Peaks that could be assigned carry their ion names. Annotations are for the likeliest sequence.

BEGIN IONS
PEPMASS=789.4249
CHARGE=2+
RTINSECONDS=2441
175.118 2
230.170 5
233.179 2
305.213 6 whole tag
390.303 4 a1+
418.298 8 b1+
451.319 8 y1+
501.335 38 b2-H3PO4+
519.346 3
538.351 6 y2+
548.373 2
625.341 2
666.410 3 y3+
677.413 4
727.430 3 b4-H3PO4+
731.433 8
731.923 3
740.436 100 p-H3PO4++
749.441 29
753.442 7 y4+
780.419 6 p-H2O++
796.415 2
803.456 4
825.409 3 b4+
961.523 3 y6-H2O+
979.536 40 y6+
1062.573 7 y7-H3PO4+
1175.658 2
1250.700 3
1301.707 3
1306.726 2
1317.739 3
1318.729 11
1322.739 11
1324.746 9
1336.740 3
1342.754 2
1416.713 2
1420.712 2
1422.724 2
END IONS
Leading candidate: (tmtpro)-LT(ph)PESQSK(tmtpro)
Chance of being right: 99%
Lower-ranked matches: nothing close
Modified residues: a TMTpro tag on the N-terminus, phosphorylation on T2 and a TMTpro tag on K8; Calculated mass: 1576.8359 Da; Explained intensity: 67%; Protein: Synaptojanin-1 (SYNJ1, O43426); Protein positions: 1219-1226; Organism: Homo sapiens; Observed mass: 1576.835 Da; Stretches of unproven order: P3-E4

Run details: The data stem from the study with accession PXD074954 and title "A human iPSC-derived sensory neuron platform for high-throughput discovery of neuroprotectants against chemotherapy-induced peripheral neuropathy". The biological source of the sample is Homo sapiens. Sample conditions: run type: fraction series; extract: Fe-NTA phosphopeptide enrichment; fraction: 18. Digestion protease: trypsin. Instrument: Orbitrap Ascend; fragmentation: HCD.